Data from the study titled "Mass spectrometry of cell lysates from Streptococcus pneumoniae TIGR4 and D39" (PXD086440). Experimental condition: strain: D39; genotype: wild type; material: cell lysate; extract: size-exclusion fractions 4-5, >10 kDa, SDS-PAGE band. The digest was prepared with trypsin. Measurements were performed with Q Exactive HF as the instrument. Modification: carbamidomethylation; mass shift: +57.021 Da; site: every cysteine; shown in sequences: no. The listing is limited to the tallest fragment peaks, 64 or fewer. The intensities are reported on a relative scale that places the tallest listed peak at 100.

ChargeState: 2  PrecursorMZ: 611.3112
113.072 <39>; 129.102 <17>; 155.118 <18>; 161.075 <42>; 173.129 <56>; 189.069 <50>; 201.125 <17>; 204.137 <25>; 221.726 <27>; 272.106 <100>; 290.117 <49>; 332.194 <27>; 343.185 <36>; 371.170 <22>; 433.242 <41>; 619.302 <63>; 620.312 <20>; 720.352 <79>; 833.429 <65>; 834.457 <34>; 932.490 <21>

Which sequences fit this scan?
GMTVLTGETGAGK
Conf.: 99%

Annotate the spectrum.
| m/z | ion |
|---|---|
| 129.102 | y1-H2O |
| 161.075 | a2 |
| 173.129 | int TV-CO |
| 189.069 | b2 |
| 201.125 | int TV |
| 204.137 | y2 |
| 272.106 | b3-H2O |
| 290.117 | b3 |
| 332.194 | y4 |
| 371.170 | b4-H2O |
| 433.242 | y5 |
| 619.302 | y7 |
| 720.352 | y8 |
| 833.429 | y9 |
| 932.490 | y10 |

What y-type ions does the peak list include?
y2, y4, y5, y7, y8, y9 and y10.

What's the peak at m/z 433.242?
You are looking at y5 at m/z 433.242, which corresponds to the last 5 residues (TGAGK), charge 1+.